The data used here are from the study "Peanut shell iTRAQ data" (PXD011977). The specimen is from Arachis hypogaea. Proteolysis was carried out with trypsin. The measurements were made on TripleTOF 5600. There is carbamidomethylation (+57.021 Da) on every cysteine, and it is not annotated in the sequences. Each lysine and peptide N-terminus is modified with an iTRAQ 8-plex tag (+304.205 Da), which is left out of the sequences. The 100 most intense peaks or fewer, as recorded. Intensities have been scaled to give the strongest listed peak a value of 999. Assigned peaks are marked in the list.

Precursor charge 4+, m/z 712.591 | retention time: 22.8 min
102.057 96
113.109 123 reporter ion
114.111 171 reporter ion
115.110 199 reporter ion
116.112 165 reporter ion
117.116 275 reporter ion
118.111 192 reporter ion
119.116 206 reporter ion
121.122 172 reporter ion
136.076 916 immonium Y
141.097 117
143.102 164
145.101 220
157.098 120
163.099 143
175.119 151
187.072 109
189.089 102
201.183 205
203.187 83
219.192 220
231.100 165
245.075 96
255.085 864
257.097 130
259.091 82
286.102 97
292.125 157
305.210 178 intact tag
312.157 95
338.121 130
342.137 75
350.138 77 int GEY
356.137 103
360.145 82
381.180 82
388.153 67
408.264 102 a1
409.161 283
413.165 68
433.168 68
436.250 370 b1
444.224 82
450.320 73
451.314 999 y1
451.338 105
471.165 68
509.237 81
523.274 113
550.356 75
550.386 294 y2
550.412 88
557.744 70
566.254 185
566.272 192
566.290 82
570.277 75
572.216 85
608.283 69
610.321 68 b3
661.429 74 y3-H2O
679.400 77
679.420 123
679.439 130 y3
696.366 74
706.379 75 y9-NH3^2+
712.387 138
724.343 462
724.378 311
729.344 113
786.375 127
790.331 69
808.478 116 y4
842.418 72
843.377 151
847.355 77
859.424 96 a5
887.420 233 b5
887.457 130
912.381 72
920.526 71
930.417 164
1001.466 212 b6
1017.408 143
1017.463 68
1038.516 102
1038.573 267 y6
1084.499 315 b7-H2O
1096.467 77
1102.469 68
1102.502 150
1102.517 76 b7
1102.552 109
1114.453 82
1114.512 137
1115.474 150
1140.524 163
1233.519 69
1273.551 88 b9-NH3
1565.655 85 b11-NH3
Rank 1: MSSNYNTMGEYQVTEEEVK (99%)
Formula: C107[13C]14H191N29[15N]2O43S2 | Calculated monoisotopic mass: 2846.3564 Da | Observed mass: 2846.335 Da | Stretches of unproven order: N4-Y5, M8-V13, T14-E15